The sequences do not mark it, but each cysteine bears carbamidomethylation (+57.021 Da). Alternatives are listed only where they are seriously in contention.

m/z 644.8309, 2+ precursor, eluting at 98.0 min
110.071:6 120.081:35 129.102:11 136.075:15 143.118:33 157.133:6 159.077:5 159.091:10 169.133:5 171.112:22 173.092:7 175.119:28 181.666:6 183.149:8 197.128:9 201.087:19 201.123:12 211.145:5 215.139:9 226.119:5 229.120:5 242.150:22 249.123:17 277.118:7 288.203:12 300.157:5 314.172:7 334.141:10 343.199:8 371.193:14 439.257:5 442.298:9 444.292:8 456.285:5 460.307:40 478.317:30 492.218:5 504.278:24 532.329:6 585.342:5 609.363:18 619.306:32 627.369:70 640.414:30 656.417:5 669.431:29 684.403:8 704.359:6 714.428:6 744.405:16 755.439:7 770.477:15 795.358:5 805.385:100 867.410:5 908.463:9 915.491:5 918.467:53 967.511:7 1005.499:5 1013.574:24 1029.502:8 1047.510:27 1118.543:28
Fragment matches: [(143.118, "a(2)"), (159.091, "Imm-W"), (171.112, "b(2)"), (175.119, "y(1)"), (242.150, "b(3)"), (314.172, "int(LAE)"), (343.199, "a(4)"), (371.193, "b(4)"), (504.278, "y(4)"), (619.306, "y(5)"), (805.385, "y(6)"), (918.467, "y(7)"), (1029.502, "y(8)-H2O"), (1047.510, "y(8)"), (1118.543, "y(9)")]
Plausible peptides:
* GLAELWDTVER (99%)
PTMs: none
Formula: C57H89N15O19
Calculated monoisotopic mass: 1287.6459 Da
Cleavages seen: 7 of 10
Protein's organism: Mycobacterium tuberculosis
Neutral mass: 1287.647 Da
Order not fixed by the main ion series: G1-L2, T8-E10
Further peaks fit a co-eluting peptide: FEGWTPLAQLK, 2+, precursor 645.35. Ions: b(2) 277.118, b(3) 334.141, y(6) 669.431, y(7) 770.477, y(9) 1013.574

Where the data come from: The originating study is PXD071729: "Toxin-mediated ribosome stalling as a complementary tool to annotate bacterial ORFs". Sample: Mycobacterium tuberculosis H37Rv. Protein digestion was performed with trypsin. Spectra were acquired on Orbitrap Eclipse.